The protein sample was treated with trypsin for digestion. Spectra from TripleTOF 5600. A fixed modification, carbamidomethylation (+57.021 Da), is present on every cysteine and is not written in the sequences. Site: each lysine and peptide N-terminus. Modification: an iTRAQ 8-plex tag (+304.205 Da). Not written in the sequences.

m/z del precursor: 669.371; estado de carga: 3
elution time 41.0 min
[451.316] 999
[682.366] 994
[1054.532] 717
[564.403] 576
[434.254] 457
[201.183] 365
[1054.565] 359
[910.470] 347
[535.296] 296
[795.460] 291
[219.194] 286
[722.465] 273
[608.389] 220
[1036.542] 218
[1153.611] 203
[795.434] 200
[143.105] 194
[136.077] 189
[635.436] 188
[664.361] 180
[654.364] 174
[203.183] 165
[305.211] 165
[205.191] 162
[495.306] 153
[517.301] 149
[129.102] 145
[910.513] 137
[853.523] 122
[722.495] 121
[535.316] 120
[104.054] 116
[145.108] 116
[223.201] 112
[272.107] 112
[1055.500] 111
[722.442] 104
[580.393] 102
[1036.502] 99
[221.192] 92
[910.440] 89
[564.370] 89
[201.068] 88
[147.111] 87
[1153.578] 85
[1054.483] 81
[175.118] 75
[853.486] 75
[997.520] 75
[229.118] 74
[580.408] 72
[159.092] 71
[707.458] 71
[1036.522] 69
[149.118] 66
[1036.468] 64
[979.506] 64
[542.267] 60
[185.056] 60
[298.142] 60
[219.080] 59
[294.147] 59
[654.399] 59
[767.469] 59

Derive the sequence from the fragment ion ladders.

With a charge of 3+, the precursor at m/z 669.371 amounts to 2005.091 Da as a neutral molecule.

y series, read from the C-terminus, beginning at water plus a proton (19.018):
y1 451.316: +432.298 = K(+304.21)
y2 564.403: +113.087 = L/I
y3 635.436: +71.033 = A
y4 722.465: +87.029 = S
y5 853.523: +131.058 = M
Remainder from the last y ion to MH+: 1152.58 = a gap, left open

b series, N-terminal residue first, counted from a proton (1.007):
b1 434.254: +433.247 = E with the terminal +304.21
b2 535.296: +101.042 = T
b3 682.366: +147.070 = F
b4 795.460: +113.094 = L/I
b5 910.470: +115.010 = D
b6 997.520: +87.050 = S
b7 1054.532: +57.012 = G
b8 1153.611: +99.079 = V

Record: peptide ETFIDSGVMSAIK, matched; mass 2005.102 Da, calculated. These steps cannot tell L from I.

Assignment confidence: very high, 99%
Annotation:
451.316 → y1
564.403 → y2
635.436 → y3
722.465 → y4
853.523 → y5
434.254 → b1
535.296 → b2
682.366 → b3
795.460 → b4
910.470 → b5
997.520 → b6
1054.532 → b7
1153.611 → b8
517.301 → b2-H2O
664.361 → b3-H2O
979.506 → b6-H2O
1036.522 → b7-H2O
654.364 → a3
201.068 → int MS-H2O
219.080 → int MS
229.118 → int ID
104.054 → imm(M)
305.211 → intact tag